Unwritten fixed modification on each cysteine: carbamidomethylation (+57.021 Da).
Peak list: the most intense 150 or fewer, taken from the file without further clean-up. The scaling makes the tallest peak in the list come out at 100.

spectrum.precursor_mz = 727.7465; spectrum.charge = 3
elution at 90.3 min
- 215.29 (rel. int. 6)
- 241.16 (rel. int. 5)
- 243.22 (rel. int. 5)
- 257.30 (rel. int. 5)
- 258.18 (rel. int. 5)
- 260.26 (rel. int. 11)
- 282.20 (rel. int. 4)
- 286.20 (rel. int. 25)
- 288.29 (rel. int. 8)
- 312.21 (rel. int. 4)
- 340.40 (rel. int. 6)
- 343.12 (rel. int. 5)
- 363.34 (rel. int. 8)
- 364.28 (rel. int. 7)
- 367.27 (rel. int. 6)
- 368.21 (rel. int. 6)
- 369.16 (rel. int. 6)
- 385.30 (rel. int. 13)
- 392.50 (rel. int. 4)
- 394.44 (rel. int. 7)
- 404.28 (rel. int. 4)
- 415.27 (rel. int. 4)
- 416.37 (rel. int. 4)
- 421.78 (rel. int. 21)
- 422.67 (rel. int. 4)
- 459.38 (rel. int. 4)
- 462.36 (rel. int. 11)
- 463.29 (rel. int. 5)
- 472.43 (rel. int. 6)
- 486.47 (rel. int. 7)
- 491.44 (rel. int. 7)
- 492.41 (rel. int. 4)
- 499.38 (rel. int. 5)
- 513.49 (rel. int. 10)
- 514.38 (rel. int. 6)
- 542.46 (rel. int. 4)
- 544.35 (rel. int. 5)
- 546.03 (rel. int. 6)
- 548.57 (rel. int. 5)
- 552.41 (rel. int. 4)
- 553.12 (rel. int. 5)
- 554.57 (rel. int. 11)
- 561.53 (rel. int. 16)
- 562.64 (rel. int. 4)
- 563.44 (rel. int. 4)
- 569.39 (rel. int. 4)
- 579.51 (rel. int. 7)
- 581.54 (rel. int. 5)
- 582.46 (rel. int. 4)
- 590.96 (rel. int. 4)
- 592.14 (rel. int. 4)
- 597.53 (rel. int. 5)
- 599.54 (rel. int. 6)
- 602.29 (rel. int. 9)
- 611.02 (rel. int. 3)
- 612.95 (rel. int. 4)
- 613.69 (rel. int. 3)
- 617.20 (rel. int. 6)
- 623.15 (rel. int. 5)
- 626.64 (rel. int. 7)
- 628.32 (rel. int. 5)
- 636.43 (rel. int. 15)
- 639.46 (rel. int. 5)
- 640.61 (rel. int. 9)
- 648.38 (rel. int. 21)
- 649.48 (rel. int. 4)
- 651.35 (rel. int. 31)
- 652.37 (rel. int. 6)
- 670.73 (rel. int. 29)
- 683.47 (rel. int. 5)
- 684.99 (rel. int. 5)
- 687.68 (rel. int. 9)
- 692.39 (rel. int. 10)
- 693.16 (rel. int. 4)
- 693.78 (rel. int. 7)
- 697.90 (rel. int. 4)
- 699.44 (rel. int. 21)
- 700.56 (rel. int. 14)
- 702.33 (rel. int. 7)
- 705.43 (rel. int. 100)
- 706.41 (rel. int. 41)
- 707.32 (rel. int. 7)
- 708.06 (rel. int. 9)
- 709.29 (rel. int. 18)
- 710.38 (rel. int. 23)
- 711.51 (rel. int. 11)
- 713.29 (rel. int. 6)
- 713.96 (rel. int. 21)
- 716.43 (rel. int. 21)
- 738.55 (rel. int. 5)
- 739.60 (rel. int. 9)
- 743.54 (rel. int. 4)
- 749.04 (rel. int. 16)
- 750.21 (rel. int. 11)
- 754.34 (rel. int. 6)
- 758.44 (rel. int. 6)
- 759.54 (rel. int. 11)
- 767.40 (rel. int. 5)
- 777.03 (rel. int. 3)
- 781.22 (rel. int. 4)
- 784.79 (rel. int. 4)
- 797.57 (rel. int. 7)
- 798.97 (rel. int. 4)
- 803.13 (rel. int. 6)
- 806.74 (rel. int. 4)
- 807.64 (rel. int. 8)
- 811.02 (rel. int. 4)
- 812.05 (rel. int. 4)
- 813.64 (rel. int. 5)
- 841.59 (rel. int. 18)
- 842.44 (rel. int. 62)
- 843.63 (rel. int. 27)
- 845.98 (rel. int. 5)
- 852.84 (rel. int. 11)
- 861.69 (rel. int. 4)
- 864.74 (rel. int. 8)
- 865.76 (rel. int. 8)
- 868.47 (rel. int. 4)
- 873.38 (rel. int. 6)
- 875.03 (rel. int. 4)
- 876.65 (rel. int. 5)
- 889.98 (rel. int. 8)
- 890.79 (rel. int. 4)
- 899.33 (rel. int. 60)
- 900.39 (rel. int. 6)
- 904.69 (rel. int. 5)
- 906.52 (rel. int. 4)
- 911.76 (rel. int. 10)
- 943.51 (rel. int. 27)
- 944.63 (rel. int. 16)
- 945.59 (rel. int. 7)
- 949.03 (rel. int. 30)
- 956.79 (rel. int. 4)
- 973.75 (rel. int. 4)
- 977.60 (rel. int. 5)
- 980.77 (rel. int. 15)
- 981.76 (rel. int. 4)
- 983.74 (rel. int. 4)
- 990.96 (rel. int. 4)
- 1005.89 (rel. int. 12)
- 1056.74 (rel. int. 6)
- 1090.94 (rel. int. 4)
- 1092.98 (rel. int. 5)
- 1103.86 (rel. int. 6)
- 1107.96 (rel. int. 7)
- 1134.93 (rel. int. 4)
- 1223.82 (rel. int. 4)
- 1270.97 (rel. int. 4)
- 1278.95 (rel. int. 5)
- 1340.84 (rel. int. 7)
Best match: [+43.0058]-ELVDGKLILTLTHGSVVSTR [fairly high]
Precursor error: +0.5 ppm
Explained intensity: 40%
Backbone bonds with an ion: 10 of 19
Organism: Mus musculus
Order not fixed by the main ion series: E1-L2, G5-K6, I8-L11, S15-V16, V17-R20
Peak labels:
* 286.20 = b(2)
* 367.27 = b(3)-H2O
* 385.30 = b(3)
* 421.78 = y(8)++
* 462.36 = y(4)
* 554.57 = b(10)-H2O++
* 561.53 = y(16)+++ or y(5)
* 648.38 = y(6)
* 649.48 = y(6) isotope
* 670.73 = b(12)++ or y(19)+++
* 692.39 = y(13)++
* 705.43 = y(7)
* 706.41 = y(7) isotope
* 749.04 = y(14)++
* 841.59 = y(16)++
* 842.44 = y(8)
* 843.63 = y(8) isotope
* 899.33 = y(17)++
* 943.51 = y(9)
* 944.63 = y(9) isotope
* 949.03 = y(18)++

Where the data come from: The sample analysed here came from Mus musculus. Proteomic study of mouse soleus muscle under altered gravity (spaceflight, hypergravity and hindlimb unloading) to find gravity-responsive proteins linked to muscle and bone loss. Muscles from male C57BL/6J mice were analysed against matched controls, and soluble and insoluble protein fractions appear to have been measured separately. Experimental condition: strain: C57BL/6J; material: soleus muscle; treatment: spaceflight. The digestion used trypsin. The data come from LTQ Orbitrap Elite. Fragment masses are of low resolution, good to about 0.5 m/z.